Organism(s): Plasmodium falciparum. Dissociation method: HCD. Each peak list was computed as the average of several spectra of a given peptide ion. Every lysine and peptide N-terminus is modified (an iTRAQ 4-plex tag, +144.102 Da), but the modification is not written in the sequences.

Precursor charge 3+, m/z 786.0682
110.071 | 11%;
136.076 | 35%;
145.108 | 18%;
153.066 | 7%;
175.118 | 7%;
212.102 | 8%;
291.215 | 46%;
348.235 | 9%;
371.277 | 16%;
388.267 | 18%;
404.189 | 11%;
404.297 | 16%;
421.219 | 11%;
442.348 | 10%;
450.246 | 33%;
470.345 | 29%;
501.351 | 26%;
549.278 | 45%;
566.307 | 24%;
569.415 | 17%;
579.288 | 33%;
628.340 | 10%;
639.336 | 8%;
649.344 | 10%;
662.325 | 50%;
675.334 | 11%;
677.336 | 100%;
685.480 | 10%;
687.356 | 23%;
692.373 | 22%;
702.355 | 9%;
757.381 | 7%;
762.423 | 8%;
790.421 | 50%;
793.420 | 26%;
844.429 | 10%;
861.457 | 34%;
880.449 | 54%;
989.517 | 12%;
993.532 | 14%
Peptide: FEQQLAQTDGTLSTLEFQR
Estimated confidence: near certain, 99%
Modified residues: only the fixed ones
Formula: C100[13C]3H162N27[15N]O35
Monoisotopic mass: 2355.1828 Da
Intensity explained: 54%
Explained peaks: y1 175.118, y3 450.246, y4 579.288, y5 692.373, y6 793.420, y7 880.449, y8 993.532, b2 421.219, b3 549.278, b4 677.336, b5 790.421, b6 861.457, b7 989.517, b6-NH3 844.429, a4 649.344, a5 762.423, tag ion 145.108